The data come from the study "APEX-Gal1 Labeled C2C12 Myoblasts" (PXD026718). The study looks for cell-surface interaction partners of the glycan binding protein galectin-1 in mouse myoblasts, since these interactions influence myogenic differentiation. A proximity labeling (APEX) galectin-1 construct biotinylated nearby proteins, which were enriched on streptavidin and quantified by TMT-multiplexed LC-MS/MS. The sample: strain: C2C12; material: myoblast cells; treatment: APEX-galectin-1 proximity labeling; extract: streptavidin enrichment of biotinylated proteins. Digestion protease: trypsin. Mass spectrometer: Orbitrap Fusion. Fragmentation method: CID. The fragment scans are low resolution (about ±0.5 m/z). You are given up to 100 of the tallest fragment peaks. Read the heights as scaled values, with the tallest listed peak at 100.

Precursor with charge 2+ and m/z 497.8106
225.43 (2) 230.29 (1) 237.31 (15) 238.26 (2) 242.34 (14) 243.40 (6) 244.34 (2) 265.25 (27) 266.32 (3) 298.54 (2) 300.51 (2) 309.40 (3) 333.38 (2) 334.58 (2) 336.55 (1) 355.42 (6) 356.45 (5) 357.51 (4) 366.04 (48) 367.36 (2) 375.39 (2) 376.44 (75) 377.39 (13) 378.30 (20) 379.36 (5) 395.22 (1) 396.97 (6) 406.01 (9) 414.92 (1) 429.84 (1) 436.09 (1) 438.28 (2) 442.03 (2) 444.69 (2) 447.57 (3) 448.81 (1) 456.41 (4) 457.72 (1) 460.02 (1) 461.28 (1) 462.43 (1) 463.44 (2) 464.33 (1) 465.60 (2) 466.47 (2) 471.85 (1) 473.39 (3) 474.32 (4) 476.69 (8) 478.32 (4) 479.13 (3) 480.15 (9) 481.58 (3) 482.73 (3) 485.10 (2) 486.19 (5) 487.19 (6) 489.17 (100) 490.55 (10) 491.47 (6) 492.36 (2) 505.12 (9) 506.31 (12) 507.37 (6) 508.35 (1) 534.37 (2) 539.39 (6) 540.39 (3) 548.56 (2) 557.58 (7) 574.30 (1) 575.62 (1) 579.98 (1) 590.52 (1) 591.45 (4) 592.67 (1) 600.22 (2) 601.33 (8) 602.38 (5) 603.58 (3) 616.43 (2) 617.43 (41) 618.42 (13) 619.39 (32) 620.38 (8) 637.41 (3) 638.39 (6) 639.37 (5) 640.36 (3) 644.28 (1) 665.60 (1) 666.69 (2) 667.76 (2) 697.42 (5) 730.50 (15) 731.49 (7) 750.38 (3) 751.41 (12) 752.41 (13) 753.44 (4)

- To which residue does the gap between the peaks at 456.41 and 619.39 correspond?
  The gap comes to 162.98. The residue that fits is tyrosine (Y), residue mass 163.06.

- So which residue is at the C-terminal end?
  K, lysine.

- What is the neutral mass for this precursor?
  The expression (m/z − 1.00728) × 2 evaluates to 993.607 Da.

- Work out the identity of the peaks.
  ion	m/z
y1	376.44
y1 iso1	377.39
y5^2	406.01
b5-H2O	438.28
b5	456.41
p-H2O^2	489.17
y2	539.39
y2 iso1	540.39
b6-H2O	601.33
b6	619.39
b6 iso1	620.38
y4	697.42

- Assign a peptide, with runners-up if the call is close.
  ALLGTYK[+229.1629] - 98%

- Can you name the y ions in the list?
  y1, y2, y4 and y5.